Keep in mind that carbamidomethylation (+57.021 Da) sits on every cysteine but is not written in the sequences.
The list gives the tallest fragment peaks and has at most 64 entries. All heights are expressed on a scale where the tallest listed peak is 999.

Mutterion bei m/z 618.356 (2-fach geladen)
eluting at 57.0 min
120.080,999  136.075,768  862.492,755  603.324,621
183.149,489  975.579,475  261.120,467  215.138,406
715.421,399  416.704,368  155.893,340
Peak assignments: 120.080 imm(F) | 136.075 imm(Y) | 261.120 b2 | 715.421 y6 | 862.492 y7 | 975.579 y8
Candidates:
#1 YPLFLNEIVK - 0.90
Modifications: none | Formula: C61H94N12O15 | Theoretical neutral mass: 1234.6962 Da | Bonds covered: 3 of 9 | Observed mass: 1234.697 Da | Stretches of unproven order: Y1-P2, L5-K10

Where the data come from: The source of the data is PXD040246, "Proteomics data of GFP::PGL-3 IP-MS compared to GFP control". Biological source: Caenorhabditis elegans. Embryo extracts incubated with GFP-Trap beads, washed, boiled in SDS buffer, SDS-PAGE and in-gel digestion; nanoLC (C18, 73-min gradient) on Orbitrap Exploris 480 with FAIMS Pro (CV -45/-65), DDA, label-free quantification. Experimental condition: material: embryos; treatment: heat stress (26 °C); extract: GFP-Trap immunoprecipitation. Proteins were cut into peptides with trypsin. Acquired on Orbitrap Exploris 480 with HCD.